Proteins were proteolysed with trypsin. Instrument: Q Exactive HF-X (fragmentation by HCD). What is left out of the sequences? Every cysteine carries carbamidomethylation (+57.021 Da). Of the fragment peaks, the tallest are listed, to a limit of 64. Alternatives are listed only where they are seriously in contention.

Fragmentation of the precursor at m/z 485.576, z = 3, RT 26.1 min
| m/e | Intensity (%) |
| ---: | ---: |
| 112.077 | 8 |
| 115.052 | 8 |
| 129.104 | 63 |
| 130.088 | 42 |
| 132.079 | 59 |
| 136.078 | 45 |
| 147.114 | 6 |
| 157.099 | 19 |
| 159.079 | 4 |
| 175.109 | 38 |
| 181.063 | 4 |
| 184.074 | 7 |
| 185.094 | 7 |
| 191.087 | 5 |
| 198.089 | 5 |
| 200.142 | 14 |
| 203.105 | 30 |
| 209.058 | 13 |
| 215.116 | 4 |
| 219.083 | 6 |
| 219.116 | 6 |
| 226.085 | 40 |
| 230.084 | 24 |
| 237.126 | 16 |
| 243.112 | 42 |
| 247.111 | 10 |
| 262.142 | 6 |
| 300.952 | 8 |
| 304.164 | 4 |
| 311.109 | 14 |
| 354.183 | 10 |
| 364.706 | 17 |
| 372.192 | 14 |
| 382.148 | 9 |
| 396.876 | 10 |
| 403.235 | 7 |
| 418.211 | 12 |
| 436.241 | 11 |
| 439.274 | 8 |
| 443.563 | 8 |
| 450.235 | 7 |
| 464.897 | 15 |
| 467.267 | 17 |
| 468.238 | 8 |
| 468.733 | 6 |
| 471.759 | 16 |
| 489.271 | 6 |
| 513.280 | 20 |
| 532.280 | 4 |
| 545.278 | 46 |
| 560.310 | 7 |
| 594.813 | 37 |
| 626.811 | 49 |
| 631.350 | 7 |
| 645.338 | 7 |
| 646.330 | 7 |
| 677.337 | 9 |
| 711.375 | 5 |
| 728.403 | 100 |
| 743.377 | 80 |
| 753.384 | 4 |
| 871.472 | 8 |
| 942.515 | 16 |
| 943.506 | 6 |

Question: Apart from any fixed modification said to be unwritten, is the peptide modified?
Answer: Yep: oxidation on M4.

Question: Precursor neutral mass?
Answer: Neutral mass = 3 × (m/z − 1.00728) = 1453.706 Da.

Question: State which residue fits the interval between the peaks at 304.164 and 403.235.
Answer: The residue mass of valine (V) is 99.068, which matches the gap of 99.071.

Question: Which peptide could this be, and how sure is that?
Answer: TTYM[Oxidation]AKPNEVER (confidence 0.99)

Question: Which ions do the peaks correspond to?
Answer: 743.377 is y6; 626.811 is y10^2; 545.278 is y9^2; 136.078 is imm Y; 175.109 is a2; 594.813 is y10-CH4SO^2; 203.105 is b2; 513.280 is y9-CH4SO^2; 471.759 is y8^2; 942.515 is y8; 372.192 is y6^2; 418.211 is y10^3; 436.241 is y7^2; 677.337 is y11^2; 382.148 is int YM[Oxidation]A; 871.472 is y7; 646.330 is y5; 403.235 is y3; 185.094 is b2-H2O; 645.338 is y11-CH4SO^2; 532.280 is y4; 304.164 is y2